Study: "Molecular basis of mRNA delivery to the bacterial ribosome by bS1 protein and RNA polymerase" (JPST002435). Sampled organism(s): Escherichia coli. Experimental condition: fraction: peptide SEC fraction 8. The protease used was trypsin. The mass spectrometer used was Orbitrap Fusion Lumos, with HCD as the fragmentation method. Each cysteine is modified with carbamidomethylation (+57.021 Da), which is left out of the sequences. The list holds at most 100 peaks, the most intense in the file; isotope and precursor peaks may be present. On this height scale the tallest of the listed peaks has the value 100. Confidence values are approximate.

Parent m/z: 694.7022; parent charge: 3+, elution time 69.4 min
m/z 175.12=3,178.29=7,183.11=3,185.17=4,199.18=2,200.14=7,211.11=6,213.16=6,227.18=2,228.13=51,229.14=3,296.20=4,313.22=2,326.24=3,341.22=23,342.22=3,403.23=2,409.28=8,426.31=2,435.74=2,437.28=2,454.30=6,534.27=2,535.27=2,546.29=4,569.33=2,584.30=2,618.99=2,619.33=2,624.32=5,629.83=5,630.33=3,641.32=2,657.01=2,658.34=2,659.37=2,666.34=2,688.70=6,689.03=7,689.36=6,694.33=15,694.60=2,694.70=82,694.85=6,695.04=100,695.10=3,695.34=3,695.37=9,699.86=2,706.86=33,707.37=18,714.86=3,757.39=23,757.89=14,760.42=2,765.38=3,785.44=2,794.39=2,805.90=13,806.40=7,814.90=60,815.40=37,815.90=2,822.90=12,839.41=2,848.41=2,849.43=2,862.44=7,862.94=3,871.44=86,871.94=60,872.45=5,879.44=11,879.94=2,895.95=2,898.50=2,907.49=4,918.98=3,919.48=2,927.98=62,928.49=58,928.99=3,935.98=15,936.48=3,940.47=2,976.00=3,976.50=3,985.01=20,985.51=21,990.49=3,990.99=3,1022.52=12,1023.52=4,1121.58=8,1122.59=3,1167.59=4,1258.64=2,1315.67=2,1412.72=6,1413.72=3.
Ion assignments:
- 175.12: y1
- 403.23: y3
- 546.29: y4
- 659.37: y5
- 760.42: y6
- 907.49: y7
- 1022.52: y8
- 1121.58: y9
- 1258.64: y10
- 629.83: y10²⁺
- 1315.67: y11
- 658.34: y11²⁺
- 1412.72: y12
- 706.86: y12²⁺
- 757.39: y13²⁺
- 814.90: y14²⁺
- 871.44: y15²⁺
- 927.98: y16²⁺
- 618.99: y16³⁺
- 985.01: y17²⁺
- 657.01: y17³⁺
- 228.13: b2
- 341.22: b3
- 454.30: b4
- 569.33: b5
- 805.90: y14-H2O²⁺
- 862.44: y15-H2O²⁺
- 918.98: y16-H2O²⁺
- 976.00: y17-H2O²⁺
- 211.11: b2-NH3
- 437.28: b4-NH3
- 200.14: a2
- 313.22: a3
- 426.31: a4
- 688.70: prec-H2O³⁺
- 694.70: prec³⁺
- 199.18: int. II-CO
- 227.18: int. II
- 229.14: b2 13C
- 342.22: b3 13C
- 619.33: y16³⁺ 13C
- 630.33: y10²⁺ 13C
- 689.03: prec-H2O³⁺ 13C
- 689.36: prec-H2O³⁺ 13C2
- 695.04: prec³⁺ 13C
- 695.37: prec³⁺ 13C2
- 707.37: y12²⁺ 13C
- 757.89: y13²⁺ 13C
- 806.40: y14-H2O²⁺ 13C
- 815.40: y14²⁺ 13C
- 815.90: y14²⁺ 13C2
- 862.94: y15-H2O²⁺ 13C
- 871.94: y15²⁺ 13C
- 872.45: y15²⁺ 13C2
- 919.48: y16-H2O²⁺ 13C
- 928.49: y16²⁺ 13C
- 928.99: y16²⁺ 13C2
- 976.50: y17-H2O²⁺ 13C
- 985.51: y17²⁺ 13C
- 1023.52: y8 13C
- 1122.59: y9 13C
- 1413.72: y12 13C
Best match: INIIDTPGHVDFTIE[Methyl]VER (confidence 0.90)
Modifications: methylation on E15
Theoretical neutral mass: 2081.0793 Da
Precursor error: +2.6 ppm
Intensity explained: 86%
Bond coverage: 16 of 17
Source protein: Elongation factor G (fusA, P0A6N0)
Taxon: Escherichia coli
Residues whose order the peaks leave open: V16-E17